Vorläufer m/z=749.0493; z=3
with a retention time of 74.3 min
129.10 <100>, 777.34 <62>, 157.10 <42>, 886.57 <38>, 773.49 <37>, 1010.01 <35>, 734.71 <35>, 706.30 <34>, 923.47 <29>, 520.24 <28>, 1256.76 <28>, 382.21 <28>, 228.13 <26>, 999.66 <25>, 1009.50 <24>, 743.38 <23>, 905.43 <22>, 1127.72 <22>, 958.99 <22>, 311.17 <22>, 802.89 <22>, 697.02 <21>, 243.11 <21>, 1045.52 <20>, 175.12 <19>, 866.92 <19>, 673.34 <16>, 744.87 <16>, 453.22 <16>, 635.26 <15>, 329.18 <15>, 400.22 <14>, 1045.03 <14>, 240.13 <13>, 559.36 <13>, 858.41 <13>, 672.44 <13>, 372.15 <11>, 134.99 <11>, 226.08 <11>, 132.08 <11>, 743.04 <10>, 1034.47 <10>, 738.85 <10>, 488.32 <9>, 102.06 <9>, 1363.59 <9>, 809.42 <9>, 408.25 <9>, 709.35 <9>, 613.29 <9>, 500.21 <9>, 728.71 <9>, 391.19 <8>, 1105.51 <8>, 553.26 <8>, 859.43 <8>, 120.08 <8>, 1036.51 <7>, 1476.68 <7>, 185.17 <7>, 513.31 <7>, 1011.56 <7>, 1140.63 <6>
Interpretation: (carb)-LATALQKLEEAEKAADESER
Chance of being right: 0.99
Alternatives: none in contention
Modifications: carbamylation on the N-terminus
Elemental formula: C93H157N27O37
Bonds covered: 17 of 19
Residues whose order the peaks leave open: S18-E19
Matched peaks: 175.12 (y(1)); 391.19 (y(3)); 520.24 (y(4)); 635.26 (y(5)); 706.30 (y(6)); 777.34 (y(7)); 905.43 (y(8)); 453.22 (y(8) 2+); 1034.47 (y(9)); 1105.51 (y(10)); 553.26 (y(10) 2+); 1363.59 (y(12)); 1476.68 (y(13)); 738.85 (y(13) 2+); 802.89 (y(14) 2+); 866.92 (y(15) 2+); 923.47 (y(16) 2+); 958.99 (y(17) 2+); 1009.50 (y(18) 2+); 673.34 (y(18) 3+); 1045.03 (y(19) 2+); 697.02 (y(19) 3+); 157.10 (b(1)); 228.13 (b(2)); 329.18 (b(3)); 400.22 (b(4)); 513.31 (b(5)); 1140.63 (b(10)); 858.41 (y(15)-NH3 2+); 1036.51 (y(19)-NH3 2+); 311.17 (b(3)-H2O); 382.21 (b(4)-H2O); 129.10 (a(1)); 743.04 (precursor-H2O 3+); 743.38 (precursor-NH3 3+); 102.06 (immonium E); 1010.01 (y(18) 2+ M+1); 1045.52 (y(19) 2+ M+1)

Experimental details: In terms of species, the sample is from Homo sapiens. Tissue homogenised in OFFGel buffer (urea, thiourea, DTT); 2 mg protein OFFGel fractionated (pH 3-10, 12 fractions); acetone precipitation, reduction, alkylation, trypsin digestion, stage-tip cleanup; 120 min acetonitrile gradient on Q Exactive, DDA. Experimental condition: run type: fraction series; material: ureter tissue; clinical group: healthy; extract: whole tissue protein extract, OFFGel isoelectric focusing prefractionation, tryptic digest; method: Q Exactive, 120 min reversed-phase gradient, DDA; fraction: OFFGel fraction 2. The protein sample was treated with trypsin for digestion. Fragmentation by HCD.